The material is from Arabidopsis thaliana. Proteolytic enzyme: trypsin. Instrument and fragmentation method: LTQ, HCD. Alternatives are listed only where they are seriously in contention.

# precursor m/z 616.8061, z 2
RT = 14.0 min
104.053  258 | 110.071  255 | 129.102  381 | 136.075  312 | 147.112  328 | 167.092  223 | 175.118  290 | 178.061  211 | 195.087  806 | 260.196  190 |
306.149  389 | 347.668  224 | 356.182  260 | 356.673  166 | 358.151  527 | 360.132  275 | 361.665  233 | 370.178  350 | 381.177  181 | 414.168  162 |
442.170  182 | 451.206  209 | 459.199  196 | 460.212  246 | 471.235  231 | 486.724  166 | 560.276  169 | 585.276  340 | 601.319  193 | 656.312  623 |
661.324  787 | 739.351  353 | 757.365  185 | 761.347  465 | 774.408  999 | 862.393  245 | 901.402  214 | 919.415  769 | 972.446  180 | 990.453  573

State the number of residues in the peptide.
11 amino acid residues.

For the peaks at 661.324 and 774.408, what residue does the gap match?
It works out to 113.084, which fits leucine or isoleucine (L/I) (residue mass 113.084).

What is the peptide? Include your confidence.
#1 MGGNVITEQQR, high, 99%

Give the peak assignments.
104.053 (imm M), 175.118 (y1), 360.132 (b4), 442.170 (b5-17), 459.199 (b5), 560.276 (y4), 661.324 (y5), 774.408 (y6)

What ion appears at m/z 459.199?
Ion: b5. m/z: 459.199. Corresponds to the first 5 residues (MGGNV), charge 1+.

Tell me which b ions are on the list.
b4 and b5.

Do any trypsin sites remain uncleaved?
No site was missed.

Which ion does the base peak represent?
The peak at m/z 774.408 is the ion y6, which here means the last 6 residues (ITEQQR), charge 1+.